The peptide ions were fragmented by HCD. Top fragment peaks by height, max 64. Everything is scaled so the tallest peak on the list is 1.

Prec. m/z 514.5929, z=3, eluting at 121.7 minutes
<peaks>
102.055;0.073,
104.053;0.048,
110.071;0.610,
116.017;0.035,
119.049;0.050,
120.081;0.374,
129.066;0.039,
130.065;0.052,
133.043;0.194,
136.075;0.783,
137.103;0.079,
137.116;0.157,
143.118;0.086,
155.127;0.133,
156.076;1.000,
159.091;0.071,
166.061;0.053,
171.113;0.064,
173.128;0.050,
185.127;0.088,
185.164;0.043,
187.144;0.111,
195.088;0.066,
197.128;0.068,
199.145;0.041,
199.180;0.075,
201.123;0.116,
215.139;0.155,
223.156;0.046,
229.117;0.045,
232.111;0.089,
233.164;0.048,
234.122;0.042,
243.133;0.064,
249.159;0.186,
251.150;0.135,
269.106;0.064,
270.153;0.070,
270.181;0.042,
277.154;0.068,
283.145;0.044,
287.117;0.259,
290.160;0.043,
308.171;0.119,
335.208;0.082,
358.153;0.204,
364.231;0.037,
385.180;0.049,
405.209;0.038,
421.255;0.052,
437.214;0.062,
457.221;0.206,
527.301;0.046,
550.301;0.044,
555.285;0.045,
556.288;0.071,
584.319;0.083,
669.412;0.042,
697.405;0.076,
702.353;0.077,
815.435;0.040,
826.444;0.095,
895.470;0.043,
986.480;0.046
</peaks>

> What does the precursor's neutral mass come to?
Mass (neutral) 1540.757 Da, computed as (m/z − 1.00728) × 3.

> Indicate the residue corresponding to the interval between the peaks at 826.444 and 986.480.
The residue mass of cysteine (C) with carbamidomethylation is 160.031, which matches the gap of 160.036.

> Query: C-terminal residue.
The residue is histidine (H).

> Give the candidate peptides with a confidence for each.
YLLHGLEC[Carbamidomethyl]VVAMH
Confidence in the match: 0.99

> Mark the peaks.
102.055 [immonium E], 104.053 [immonium M], 110.071 [immonium H], 133.043 [immonium C(cam)], 136.075 [immonium Y], 143.118 [internal-GL-CO], 156.076 [y1], 171.113 [internal-GL], 195.088 [internal-HG], 199.145 [internal-VV], 215.139 [internal-LE-CO], 223.156 [internal-LH-CO], 229.117 [y4++], 243.133 [internal-LE], 249.159 [a2], 251.150 [internal-LH], 269.106 [y2-H2O], 270.181 [internal-VVA], 277.154 [b2], 287.117 [y2], 308.171 [internal-LHG], 358.153 [y3], 364.231 [internal-LLH], 421.255 [internal-LLHG], 437.214 [internal-HGLE], 457.221 [y4], 527.301 [b4], 556.288 [y5], 584.319 [b5], 697.405 [b6], 826.444 [b7], 986.480 [b8]

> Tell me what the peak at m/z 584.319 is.
Peak m/z 584.319 -> b5: the first 5 residues (YLLHG), charge 1+.

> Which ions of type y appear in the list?
y1, y2, y3, y4 and y5.

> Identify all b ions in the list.
b2, b4, b5, b6, b7 and b8.

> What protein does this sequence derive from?
Eukaryotic translation initiation factor 5 (EIF5, P55010), residues 313 to 325.